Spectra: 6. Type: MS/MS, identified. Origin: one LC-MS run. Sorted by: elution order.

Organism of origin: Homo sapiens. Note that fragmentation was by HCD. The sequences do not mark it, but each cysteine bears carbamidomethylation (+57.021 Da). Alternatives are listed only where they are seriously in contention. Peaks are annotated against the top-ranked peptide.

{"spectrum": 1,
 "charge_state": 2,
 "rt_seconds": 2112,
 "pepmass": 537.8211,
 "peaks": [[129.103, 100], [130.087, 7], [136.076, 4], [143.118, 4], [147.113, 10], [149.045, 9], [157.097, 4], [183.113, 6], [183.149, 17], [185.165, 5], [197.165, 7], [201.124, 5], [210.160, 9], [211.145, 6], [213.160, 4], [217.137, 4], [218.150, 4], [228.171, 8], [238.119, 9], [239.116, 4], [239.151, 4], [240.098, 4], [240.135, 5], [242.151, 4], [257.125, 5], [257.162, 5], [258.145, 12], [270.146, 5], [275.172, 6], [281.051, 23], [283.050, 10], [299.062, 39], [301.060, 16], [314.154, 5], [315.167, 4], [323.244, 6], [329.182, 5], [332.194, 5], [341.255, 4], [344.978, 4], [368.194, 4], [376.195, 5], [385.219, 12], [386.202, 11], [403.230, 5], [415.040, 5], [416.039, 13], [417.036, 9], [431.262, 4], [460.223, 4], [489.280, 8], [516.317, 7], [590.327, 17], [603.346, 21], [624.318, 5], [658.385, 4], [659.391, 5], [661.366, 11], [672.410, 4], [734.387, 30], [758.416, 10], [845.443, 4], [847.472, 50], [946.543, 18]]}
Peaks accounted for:
129.103,y(1)-H2O
130.087,y(1)-NH3
147.113,y(1)
210.160,b(2)-H2O
211.145,b(2)-NH3
228.171,b(2)
257.162,y(2)-H2O
258.145,y(2)-NH3
275.172,y(2)
323.244,b(3)-H2O
329.182,int(SLQ)
341.255,b(3)
385.219,y(3)-H2O
386.202,y(3)-NH3
403.230,y(3)
460.223,int(MSLQ)
516.317,y(4)
603.346,y(5)
672.410,b(6)
734.387,y(6)
847.472,y(7)
946.543,y(8)
Peptide call: KVIMSLQQK
How sure: almost certain
Order not shown by the fragments: none

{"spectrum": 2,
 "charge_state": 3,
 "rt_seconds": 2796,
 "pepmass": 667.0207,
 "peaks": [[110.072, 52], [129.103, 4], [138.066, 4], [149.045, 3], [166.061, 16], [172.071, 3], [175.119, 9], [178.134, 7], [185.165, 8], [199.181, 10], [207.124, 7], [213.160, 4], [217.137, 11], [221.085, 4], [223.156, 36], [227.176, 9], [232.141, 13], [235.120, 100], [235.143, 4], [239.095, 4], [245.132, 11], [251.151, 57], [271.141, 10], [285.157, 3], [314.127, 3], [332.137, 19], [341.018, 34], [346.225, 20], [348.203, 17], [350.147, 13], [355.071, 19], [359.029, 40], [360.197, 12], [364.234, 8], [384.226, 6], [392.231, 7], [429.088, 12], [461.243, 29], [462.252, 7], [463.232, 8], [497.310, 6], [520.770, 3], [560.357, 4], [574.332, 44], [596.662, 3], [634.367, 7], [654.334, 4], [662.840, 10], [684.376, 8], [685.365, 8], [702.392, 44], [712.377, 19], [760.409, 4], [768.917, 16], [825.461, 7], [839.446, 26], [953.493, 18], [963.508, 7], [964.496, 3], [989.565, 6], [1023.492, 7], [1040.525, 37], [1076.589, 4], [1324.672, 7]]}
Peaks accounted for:
110.072,immonium H
172.071,int(GN)
175.119,y(1)
185.165,int(IV-CO)
199.181,int(LI-CO)
207.124,int(PH-CO)
213.160,int(IV)
223.156,int(HL-CO)
227.176,int(LI)
232.141,y(2)
235.120,int(PH)
251.151,int(HL)
271.141,int(VGN)
285.157,int(GNI)
332.137,b(3)-H2O
348.203,int(PHL)
350.147,b(3)
360.197,y(3)
364.234,int(HLI)
384.226,int(IVGN)
461.243,y(4)
463.232,b(4)
520.770,y(9)++
560.357,int(PHLIV)
574.332,y(5)
654.334,y(12)-NH3++
662.840,y(12)++
684.376,y(6)-H2O
685.365,y(6)-NH3
702.392,y(6)
712.377,y(13)++
760.409,y(14)-NH3++
768.917,y(14)++
825.461,y(15)++
839.446,y(7)
953.493,y(8)
1023.492,y(9)-NH3
1040.525,y(9)
1324.672,y(12)
Peptide call: DPHLIVGNISNHQLTQGR
How sure: almost certain
Order not shown by the fragments: D1-H3, G7-I9

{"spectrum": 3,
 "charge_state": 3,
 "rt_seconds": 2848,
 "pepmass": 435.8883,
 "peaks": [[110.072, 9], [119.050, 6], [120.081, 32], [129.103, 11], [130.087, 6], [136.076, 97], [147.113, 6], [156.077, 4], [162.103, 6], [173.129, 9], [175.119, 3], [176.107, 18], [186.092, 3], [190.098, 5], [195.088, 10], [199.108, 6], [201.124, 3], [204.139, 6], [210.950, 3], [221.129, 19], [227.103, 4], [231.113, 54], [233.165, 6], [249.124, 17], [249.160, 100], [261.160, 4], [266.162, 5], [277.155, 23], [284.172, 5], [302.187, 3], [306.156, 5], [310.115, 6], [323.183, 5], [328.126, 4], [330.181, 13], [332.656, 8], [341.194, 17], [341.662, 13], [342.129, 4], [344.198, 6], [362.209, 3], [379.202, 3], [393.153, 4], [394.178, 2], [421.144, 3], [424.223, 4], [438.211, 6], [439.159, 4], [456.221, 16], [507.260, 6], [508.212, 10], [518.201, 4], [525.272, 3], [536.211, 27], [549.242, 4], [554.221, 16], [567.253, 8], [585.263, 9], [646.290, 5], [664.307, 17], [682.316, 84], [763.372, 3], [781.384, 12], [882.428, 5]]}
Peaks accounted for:
110.072,immonium H
120.081,immonium F
129.103,y(1)-H2O
130.087,y(1)-NH3
136.076,immonium Y
147.113,y(1)
173.129,int(TV-CO)
195.088,int(GH)
199.108,int(PE-CO)
201.124,int(TV)
221.129,int(FT-CO)
227.103,int(PE)
231.113,int(FT-H2O)
233.165,int(IF-CO)
249.124,int(FT)
249.160,a(2)
261.160,int(IF)
266.162,y(2)-H2O
277.155,b(2)
284.172,y(2)
310.115,int(DGH)
323.183,y(3)-H2O
332.656,y(6)-H2O++
341.194,y(3)
341.662,y(6)++
342.129,int(PED)
344.198,int(IFT-H2O)
362.209,int(IFT)
424.223,b(3)
438.211,y(4)-H2O
439.159,int(EDGH)
456.221,y(4)
507.260,b(4)-H2O
525.272,b(4)
536.211,int(PEDGH)
567.253,y(5)-H2O
585.263,y(5)
664.307,y(6)-H2O
682.316,y(6)
763.372,y(7)-H2O
781.384,y(7)
882.428,y(8)
Peptide call: YIFTVPEDGHK
How sure: almost certain
Order not shown by the fragments: Y1-I2

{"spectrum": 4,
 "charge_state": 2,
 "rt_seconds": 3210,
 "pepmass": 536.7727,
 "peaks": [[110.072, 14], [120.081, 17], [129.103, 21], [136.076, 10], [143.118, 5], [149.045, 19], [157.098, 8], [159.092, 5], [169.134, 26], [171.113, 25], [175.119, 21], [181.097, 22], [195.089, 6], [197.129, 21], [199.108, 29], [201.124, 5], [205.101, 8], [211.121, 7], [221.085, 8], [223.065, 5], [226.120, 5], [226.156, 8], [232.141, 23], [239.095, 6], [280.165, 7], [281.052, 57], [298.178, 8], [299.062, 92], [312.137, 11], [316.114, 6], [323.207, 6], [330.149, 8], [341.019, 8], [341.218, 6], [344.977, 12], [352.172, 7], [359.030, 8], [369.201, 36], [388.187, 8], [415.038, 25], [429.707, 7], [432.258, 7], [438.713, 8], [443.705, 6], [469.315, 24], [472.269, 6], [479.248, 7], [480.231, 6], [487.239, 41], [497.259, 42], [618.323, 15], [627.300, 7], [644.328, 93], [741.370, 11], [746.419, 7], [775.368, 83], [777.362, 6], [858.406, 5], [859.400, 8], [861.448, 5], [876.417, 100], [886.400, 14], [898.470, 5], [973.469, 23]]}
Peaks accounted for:
110.072,immonium H
120.081,immonium F
169.134,a(2)
171.113,int(PT-CO)
175.119,y(1)
181.097,int(PT-H2O)
195.089,int(HG)
197.129,b(2)
199.108,int(PT)
232.141,y(2)
280.165,b(3)-H2O
298.178,b(3)
312.137,int(PTM-H2O)
330.149,int(PTM)
352.172,y(3)-NH3
369.201,y(3)
388.187,y(6)++
429.707,y(7)-H2O++
438.713,y(7)++
479.248,y(4)-H2O
480.231,y(4)-NH3
487.239,y(8)++
497.259,y(4)
627.300,y(5)-NH3
644.328,y(5)
775.368,y(6)
858.406,y(7)-H2O
876.417,y(7)
973.469,y(8)
Peptide call: VPTMFQHGR
How sure: almost certain
Order not shown by the fragments: none

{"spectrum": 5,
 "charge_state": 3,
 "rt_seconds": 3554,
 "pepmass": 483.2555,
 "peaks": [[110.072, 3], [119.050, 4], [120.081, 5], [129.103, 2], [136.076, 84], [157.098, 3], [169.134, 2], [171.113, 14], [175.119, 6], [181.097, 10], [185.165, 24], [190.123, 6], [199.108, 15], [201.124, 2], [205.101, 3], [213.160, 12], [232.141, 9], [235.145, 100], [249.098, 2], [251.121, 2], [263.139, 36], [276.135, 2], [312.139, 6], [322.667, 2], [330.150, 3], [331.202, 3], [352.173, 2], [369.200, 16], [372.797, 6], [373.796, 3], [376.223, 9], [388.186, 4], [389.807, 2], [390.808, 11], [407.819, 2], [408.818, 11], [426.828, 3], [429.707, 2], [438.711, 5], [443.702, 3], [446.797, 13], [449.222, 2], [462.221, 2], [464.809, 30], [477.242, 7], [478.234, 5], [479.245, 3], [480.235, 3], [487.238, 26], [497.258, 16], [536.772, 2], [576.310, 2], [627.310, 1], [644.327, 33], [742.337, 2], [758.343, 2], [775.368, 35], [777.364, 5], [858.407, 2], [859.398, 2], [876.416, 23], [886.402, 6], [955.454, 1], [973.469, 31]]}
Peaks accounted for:
110.072,immonium H
120.081,immonium F
136.076,immonium Y
171.113,int(PT-CO)
175.119,y(1)
181.097,int(PT-H2O)
185.165,int(VL-CO)
199.108,int(PT)
213.160,int(VL)
232.141,y(2)
235.145,a(2)
263.139,b(2)
276.135,int(FQ)
312.139,int(PTM-H2O)
322.667,y(5)++
330.150,int(PTM)
352.173,y(3)-NH3
369.200,y(3)
376.223,b(3)
388.186,y(6)++
429.707,y(7)-H2O++
438.711,y(7)++
478.234,y(8)-H2O++
479.245,y(4)-H2O
480.235,y(4)-NH3
487.238,y(8)++
497.258,y(4)
536.772,y(9)++
644.327,y(5)
742.337,int(PTMFQH)
758.343,y(6)-NH3
775.368,y(6)
858.407,y(7)-H2O
876.416,y(7)
955.454,y(8)-H2O
973.469,y(8)
Peptide call: YVLVPTMFQHGR
How sure: almost certain
Order not shown by the fragments: Y1-V2

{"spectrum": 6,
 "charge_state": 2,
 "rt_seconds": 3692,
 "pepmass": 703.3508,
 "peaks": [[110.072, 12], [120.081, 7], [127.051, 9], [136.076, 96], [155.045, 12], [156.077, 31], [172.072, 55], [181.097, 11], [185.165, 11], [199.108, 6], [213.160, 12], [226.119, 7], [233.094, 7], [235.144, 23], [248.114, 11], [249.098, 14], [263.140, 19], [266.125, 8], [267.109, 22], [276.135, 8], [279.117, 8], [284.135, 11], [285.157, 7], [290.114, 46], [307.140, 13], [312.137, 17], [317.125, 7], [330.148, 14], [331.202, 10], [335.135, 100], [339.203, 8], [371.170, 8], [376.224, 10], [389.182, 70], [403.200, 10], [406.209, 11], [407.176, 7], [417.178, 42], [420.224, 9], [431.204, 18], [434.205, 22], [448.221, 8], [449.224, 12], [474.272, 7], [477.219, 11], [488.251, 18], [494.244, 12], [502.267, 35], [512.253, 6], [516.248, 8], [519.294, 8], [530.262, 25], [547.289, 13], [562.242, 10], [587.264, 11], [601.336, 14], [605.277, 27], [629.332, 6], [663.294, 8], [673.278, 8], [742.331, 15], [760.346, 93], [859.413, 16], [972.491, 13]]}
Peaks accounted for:
110.072,immonium H
120.081,immonium F
136.076,immonium Y
155.045,b(2)-NH3
156.077,y(1)
172.072,b(2)
181.097,int(PT-H2O)
185.165,int(VL-CO)
199.108,int(PT)
213.160,int(VL)
233.094,int(TM)
235.144,int(YV-CO)
263.140,int(YV)
266.125,y(2)-H2O
267.109,y(2)-NH3
276.135,int(FQ)
279.117,int(MF)
284.135,y(2)
307.140,a(3)
312.137,int(PTM-H2O)
317.125,b(3)-H2O
330.148,int(PTM)
335.135,b(3)
376.224,int(YVL)
406.209,a(4)
407.176,int(MFQ)
417.178,b(4)-NH3
431.204,y(3)
434.205,b(4)
477.219,int(PTMF)
519.294,a(5)
530.262,b(5)-NH3
547.289,b(5)
562.242,y(4)
605.277,int(PTMFQ)
629.332,b(6)-NH3
663.294,y(5)
742.331,y(6)-H2O
760.346,y(6)
859.413,y(7)
972.491,y(8)
Peptide call: GNYVLVPTMFQH
How sure: almost certain
Order not shown by the fragments: G1-N2